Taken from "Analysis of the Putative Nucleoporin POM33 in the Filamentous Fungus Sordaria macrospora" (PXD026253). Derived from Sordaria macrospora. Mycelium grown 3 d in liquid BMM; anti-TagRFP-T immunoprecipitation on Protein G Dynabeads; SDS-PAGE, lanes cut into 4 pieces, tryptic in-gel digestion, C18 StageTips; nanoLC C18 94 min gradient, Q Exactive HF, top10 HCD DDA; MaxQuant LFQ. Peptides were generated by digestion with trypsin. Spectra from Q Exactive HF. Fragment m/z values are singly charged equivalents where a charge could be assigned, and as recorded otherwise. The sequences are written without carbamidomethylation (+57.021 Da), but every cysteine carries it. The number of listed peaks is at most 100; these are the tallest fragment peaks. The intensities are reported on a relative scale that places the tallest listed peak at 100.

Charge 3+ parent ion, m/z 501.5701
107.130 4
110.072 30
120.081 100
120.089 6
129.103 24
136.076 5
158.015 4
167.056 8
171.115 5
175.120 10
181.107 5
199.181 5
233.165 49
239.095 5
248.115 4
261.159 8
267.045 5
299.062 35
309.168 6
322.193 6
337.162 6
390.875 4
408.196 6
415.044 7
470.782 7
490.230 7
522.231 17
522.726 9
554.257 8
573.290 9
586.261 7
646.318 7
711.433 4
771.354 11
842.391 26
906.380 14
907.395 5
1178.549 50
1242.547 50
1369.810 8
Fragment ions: 175.120 = y1+ +R; 322.193 = y2+ +F; 573.290 = y4+ +NH; 906.380 = y7+ +AM[Oxidation]D; 522.231 = y8++ +H; 586.261 = y10++ +GA; 1242.547 = y11+ +A; 261.159 = b2+ +FL; 408.196 = b8++; 522.726 = b10++ +DN; 771.354 = y6-CH4SO+; 842.391 = y7-CH4SO+; 490.230 = y8-CH4SO++; 554.257 = y10-CH4SO++; 1178.549 = y11-CH4SO+; 233.165 = a2+; 337.162 = int AGAH; 110.072 = imm. H; 120.081 = imm. F
Hits:
1) FLAGAHAM[Oxidation]DNHFR (prob. 0.99)
Mods: oxidation on M8
Molecular formula: C66H95N21O18S
Share of listed intensity explained: 72%
Bond coverage: 9 of 12
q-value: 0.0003
Protein match: Glucose-6-phosphate isomerase (SMACR_00816, A0A8S9A3C7)
Protein positions: 308-320
Protein's organism: Sordaria macrospora
Precursor neutral mass: 1501.688 Da
Residues whose order the peaks leave open: F1-L2, G4-A5, A7-M8